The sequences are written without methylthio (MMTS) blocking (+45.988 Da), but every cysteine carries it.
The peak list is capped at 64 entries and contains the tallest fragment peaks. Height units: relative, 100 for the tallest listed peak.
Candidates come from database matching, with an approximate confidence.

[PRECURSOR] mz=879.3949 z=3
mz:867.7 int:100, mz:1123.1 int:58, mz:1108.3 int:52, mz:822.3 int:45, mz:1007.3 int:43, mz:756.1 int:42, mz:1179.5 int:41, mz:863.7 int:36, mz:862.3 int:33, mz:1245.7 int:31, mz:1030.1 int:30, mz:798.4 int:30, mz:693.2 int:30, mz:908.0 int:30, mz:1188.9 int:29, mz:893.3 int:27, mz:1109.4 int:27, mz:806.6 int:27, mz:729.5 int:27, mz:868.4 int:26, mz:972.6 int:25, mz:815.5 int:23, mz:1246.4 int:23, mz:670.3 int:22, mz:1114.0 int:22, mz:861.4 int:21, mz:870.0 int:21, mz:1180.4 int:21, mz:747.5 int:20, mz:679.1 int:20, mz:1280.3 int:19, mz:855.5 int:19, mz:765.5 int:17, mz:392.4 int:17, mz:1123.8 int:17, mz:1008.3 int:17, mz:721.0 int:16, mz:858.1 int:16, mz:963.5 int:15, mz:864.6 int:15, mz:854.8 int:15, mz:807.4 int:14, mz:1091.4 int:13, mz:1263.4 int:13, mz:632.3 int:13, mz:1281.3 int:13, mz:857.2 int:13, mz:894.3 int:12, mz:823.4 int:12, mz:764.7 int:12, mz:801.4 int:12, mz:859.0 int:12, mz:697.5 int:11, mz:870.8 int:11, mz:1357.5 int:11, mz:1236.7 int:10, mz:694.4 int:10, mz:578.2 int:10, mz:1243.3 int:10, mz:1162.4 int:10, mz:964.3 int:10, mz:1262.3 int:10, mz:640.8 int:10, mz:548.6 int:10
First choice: GHLDNISNNMFLTATNAEN[+0.9840]GEMNK
Posterior probability: 98%
Mods: deamidation on N19 | Molecular formula: C108H170N32O41S2 | Explained intensity: 49% | Precursor neutral mass: 2635.163 Da
Fragment ions:
mz:867.7 int:100 ?, mz:1123.1 int:58 b21^2, mz:1108.3 int:52 y10, mz:822.3 int:45 y7, mz:1007.3 int:43 y9, mz:756.1 int:42 ?, mz:1179.5 int:41 y11, mz:863.7 int:36 ?, mz:862.3 int:33 ?, mz:1245.7 int:31 b23^2, mz:1030.1 int:30 b19^2, mz:798.4 int:30 ?, mz:693.2 int:30 y6, mz:908.0 int:30 b17^2, mz:1188.9 int:29 b22^2, mz:893.3 int:27 y8, mz:1109.4 int:27 y10 isotope, mz:806.6 int:27 ?, mz:729.5 int:27 b13^2, mz:868.4 int:26 ?, mz:972.6 int:25 b18^2, mz:815.5 int:23 b15^2, mz:1246.4 int:23 ?, mz:670.3 int:22 ?, mz:1114.0 int:22 b21-H2O^2, mz:861.4 int:21 ?, mz:870.0 int:21 ?, mz:1180.4 int:21 y11 isotope, mz:747.5 int:20 ?, mz:679.1 int:20 ?, mz:1280.3 int:19 ?, mz:855.5 int:19 ?, mz:765.5 int:17 ?, mz:392.4 int:17 ?, mz:1123.8 int:17 ?, mz:1008.3 int:17 y9 isotope, mz:721.0 int:16 ?, mz:858.1 int:16 ?, mz:963.5 int:15 b18-H2O^2, mz:864.6 int:15 ?, mz:854.8 int:15 ?, mz:807.4 int:14 ?, mz:1091.4 int:13 y10-NH3, mz:1263.4 int:13 ?, mz:632.3 int:13 ?, mz:1281.3 int:13 ?, mz:857.2 int:13 ?, mz:894.3 int:12 y8 isotope, mz:823.4 int:12 y7 isotope, mz:764.7 int:12 b14^2, mz:801.4 int:12 ?, mz:859.0 int:12 ?, mz:697.5 int:11 y13^2, mz:870.8 int:11 ?, mz:1357.5 int:11 ?, mz:1236.7 int:10 b23-H2O^2, mz:694.4 int:10 ?, mz:578.2 int:10 y5, mz:1243.3 int:10 ?, mz:1162.4 int:10 y11-NH3, mz:964.3 int:10 ?, mz:1262.3 int:10 ?, mz:640.8 int:10 y12^2, mz:548.6 int:10 b10^2

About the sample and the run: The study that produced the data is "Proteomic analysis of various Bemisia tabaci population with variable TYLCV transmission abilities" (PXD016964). The sample comes from Bemisia tabaci. The protease here was trypsin. What were the spectra measured on? LTQ Orbitrap Velos. Low-resolution MS/MS; allow 0.5 m/z on fragment masses.